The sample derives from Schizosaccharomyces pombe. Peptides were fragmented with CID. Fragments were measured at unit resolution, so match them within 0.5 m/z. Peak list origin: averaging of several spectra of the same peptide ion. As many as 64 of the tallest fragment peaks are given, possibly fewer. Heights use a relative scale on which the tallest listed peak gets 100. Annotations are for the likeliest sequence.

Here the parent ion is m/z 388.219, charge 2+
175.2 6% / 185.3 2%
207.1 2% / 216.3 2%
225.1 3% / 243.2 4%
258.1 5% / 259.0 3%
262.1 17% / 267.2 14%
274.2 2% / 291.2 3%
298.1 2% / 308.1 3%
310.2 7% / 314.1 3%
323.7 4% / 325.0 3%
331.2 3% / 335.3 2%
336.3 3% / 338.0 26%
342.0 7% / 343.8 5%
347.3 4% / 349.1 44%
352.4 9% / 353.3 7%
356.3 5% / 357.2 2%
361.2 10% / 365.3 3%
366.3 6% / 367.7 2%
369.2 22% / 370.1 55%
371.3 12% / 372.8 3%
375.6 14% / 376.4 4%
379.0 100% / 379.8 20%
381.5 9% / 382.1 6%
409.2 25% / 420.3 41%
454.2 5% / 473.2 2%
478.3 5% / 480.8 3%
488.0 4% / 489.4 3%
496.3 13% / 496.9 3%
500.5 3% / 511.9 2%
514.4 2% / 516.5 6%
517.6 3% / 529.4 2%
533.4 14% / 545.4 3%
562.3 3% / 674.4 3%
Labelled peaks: y1 at 175.2, y2 at 262.1, y3 at 349.1, y4 at 420.3, y5 at 533.4, y5^2 at 267.2, b2 at 243.2, b3 at 356.3, b5 at 514.4, y3-H2O at 331.2, b2-H2O at 225.1, b5-H2O at 496.3, prec-H2O^2 at 379.0
Best match: ELIASSR
Confidence: very strong
Chemical formula: C32H58N10O12
Bond coverage: 5 of 6
Protein: Putative ribosome biogenesis protein C8F11.04 (SPAC8F11.04, Q9UT32)
Location: 259-265